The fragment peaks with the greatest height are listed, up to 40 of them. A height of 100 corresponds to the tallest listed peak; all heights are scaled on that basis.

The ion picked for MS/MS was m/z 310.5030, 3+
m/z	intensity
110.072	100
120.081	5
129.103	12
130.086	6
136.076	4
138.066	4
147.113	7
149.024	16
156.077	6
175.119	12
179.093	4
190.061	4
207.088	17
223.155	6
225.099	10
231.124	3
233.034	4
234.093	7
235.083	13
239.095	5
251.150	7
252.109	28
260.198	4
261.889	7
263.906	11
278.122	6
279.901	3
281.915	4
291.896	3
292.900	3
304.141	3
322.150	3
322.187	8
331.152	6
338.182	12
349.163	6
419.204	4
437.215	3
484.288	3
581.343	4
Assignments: 110.072: imm(H), 129.103: y1-H2O, 130.086: y1-NH3, 147.113: y1, 207.088: internal SH-H2O, 223.155: internal HL-CO, 225.099: internal SH, 235.083: b2-NH3, 251.150: internal HL, 252.109: b2, 260.198: y2, 304.141: internal PSH-H2O, 322.150: internal PSH, 331.152: b3-H2O, 338.182: internal SHL, 349.163: b3, 419.204: internal PPSH, 484.288: y4, 581.343: y5
Potential peptides:
1) HNPPSHLK [99%]
Theoretical neutral mass: 928.4879 Da | Bond coverage: 5 of 7 | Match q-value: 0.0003 | Order not shown by the fragments: H1-N2, S5-H6

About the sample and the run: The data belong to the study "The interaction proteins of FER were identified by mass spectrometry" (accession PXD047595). The sample was taken from Arabidopsis thaliana. Experimental condition: genotype: FER-GFP transgenic; treatment: FER-GFP pull-down. Proteolysis was carried out with trypsin. The fragmentation method was HCD, and the measurements were made on Q Exactive Plus.